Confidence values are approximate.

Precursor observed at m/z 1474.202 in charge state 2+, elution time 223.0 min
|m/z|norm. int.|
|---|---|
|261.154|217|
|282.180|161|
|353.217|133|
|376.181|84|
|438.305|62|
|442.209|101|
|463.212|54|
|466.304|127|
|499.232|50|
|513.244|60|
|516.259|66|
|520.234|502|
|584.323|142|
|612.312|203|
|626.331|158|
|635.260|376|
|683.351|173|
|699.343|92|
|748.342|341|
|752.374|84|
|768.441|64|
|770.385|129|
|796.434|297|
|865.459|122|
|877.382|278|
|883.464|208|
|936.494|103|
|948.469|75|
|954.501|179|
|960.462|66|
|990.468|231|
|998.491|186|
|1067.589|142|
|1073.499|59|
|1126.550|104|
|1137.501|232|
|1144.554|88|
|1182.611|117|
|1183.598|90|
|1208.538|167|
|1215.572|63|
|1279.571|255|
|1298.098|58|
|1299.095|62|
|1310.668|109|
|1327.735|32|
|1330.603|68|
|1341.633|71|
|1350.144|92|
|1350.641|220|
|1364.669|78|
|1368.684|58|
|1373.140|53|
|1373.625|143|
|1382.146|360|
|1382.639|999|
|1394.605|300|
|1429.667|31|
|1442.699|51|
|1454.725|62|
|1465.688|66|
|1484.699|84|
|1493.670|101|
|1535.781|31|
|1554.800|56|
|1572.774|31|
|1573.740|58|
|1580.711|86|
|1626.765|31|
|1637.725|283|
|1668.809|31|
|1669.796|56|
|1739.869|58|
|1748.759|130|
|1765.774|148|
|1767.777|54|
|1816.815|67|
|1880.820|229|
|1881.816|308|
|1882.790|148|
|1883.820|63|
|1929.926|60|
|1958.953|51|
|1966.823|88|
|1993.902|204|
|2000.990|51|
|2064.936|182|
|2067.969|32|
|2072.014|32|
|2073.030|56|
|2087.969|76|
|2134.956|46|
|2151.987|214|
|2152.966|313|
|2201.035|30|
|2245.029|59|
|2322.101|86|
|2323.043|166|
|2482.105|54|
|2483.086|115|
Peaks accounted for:
261.154,y2
282.180,b3
353.217,b4
376.181,y3
438.305,a5
442.209,int. PALC(+57.02)
463.212,y4
466.304,b5
499.232,int. PALC(+57.02)G
520.234,y5
612.312,int. PALC(+57.02)GL
626.331,b6
635.260,y6
683.351,b7
748.342,y7
768.441,a8
796.434,b8
865.459,b9-H2O
877.382,y8
883.464,b9
936.494,b10-H2O
954.501,b10
990.468,y9
1067.589,b11
1073.499,y10-CH4SO
1137.501,y10
1182.611,b12
1208.538,y11
1215.572,y12-CH4SO
1279.571,y12
1298.098,y25 2+
1310.668,b13
1330.603,y13-CH4SO
1350.144,y27-CH4SO 2+
1350.641,y27-CH4SO 2+ iso1
1373.140,y27-H2O 2+
1373.625,y27-NH3 2+
1382.146,y27 2+
1382.639,y27 2+ iso1
1394.605,y13
1429.667,y14-CH4SO
1454.725,b15
1465.688,parent-NH3 2+
1493.670,y14
1535.781,b16-H2O
1580.711,y15
1637.725,y16
1668.809,b17
1739.869,b18
1748.759,y17-NH3
1765.774,y17
1816.815,y18-CH4SO
1880.820,y18
1881.816,y18 iso1
1993.902,y19
2064.936,y20
2087.969,y21-CH4SO
2134.956,y21-NH3
2151.987,y21
2201.035,y22-CH4SO
2482.105,y24
Proposed peptide: IAPALC(+57.02)GLSALDQGSVDAAM(+15.99)LELDGSDNK (99%)
Modified residues: carbamidomethylation on C6 and oxidation on M20
Elemental formula: C122H203N33O47S2
Monoisotopic mass: 2946.3951 Da
Explained intensity: 76%
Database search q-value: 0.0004

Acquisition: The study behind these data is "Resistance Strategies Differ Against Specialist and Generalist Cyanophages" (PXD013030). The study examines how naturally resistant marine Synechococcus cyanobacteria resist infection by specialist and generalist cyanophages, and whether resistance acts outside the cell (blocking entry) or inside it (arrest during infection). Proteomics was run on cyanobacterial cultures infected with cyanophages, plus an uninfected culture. The sample: organism: Synechococcus; treatment: cyanophage infection. For digestion, trypsin was used. Fragmentation was carried out by HCD, with Q Exactive as the instrument.